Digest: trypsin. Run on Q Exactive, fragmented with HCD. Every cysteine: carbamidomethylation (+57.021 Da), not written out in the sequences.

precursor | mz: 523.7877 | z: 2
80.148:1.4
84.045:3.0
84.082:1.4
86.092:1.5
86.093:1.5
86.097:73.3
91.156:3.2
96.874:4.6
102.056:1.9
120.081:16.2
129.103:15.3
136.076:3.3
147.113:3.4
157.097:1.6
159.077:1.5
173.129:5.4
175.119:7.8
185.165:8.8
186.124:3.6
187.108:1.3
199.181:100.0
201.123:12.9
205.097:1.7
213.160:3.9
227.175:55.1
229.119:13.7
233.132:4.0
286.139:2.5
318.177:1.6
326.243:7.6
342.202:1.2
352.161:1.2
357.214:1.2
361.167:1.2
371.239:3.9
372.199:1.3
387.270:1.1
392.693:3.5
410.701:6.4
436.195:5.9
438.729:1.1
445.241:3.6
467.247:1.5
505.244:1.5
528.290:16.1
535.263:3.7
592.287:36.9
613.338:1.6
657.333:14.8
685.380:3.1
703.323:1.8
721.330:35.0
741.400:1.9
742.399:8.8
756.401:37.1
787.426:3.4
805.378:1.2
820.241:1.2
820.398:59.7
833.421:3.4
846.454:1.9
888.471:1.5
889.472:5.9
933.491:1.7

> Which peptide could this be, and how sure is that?
LIVEGVNM[Oxidation]R, firm

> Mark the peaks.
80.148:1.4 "unknown"
84.045:3.0 "immonium E-H2O"
84.082:1.4 "unknown"
86.092:1.5 "unknown"
86.093:1.5 "unknown"
86.097:73.3 "immonium L/I"
91.156:3.2 "unknown"
96.874:4.6 "unknown"
102.056:1.9 "immonium E"
120.081:16.2 "unknown"
129.103:15.3 "int(GV-CO)"
136.076:3.3 "unknown"
147.113:3.4 "unknown"
157.097:1.6 "int(GV)"
159.077:1.5 "unknown"
173.129:5.4 "unknown"
175.119:7.8 "y_1"
185.165:8.8 "int(IV-CO)"
186.124:3.6 "unknown"
187.108:1.3 "unknown"
199.181:100.0 "a_2"
201.123:12.9 "int(VE-CO)"
205.097:1.7 "unknown"
213.160:3.9 "int(IV)"
227.175:55.1 "b_2"
229.119:13.7 "int(VE)"
233.132:4.0 "unknown"
286.139:2.5 "int(VEG)"
318.177:1.6 "unknown"
326.243:7.6 "b_3"
342.202:1.2 "int(IVE)"
352.161:1.2 "y_6-H2O^2"
357.214:1.2 "unknown"
361.167:1.2 "y_6^2"
371.239:3.9 "unknown"
372.199:1.3 "y_3-CH4SO"
387.270:1.1 "unknown"
392.693:3.5 "unknown"
410.701:6.4 "y_7^2"
436.195:5.9 "y_3"
438.729:1.1 "unknown"
445.241:3.6 "unknown"
467.247:1.5 "y_8^2"
505.244:1.5 "unknown"
528.290:16.1 "y_5-CH4SO"
535.263:3.7 "y_4"
592.287:36.9 "y_5"
613.338:1.6 "unknown"
657.333:14.8 "y_6-CH4SO"
685.380:3.1 "unknown"
703.323:1.8 "y_6-H2O"
721.330:35.0 "y_6"
741.400:1.9 "unknown"
742.399:8.8 "unknown"
756.401:37.1 "y_7-CH4SO"
787.426:3.4 "unknown"
805.378:1.2 "unknown"
820.241:1.2 "unknown"
820.398:59.7 "y_7"
833.421:3.4 "unknown"
846.454:1.9 "unknown"
888.471:1.5 "unknown"
889.472:5.9 "unknown"
933.491:1.7 "y_8"

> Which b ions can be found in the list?
b2 and b3.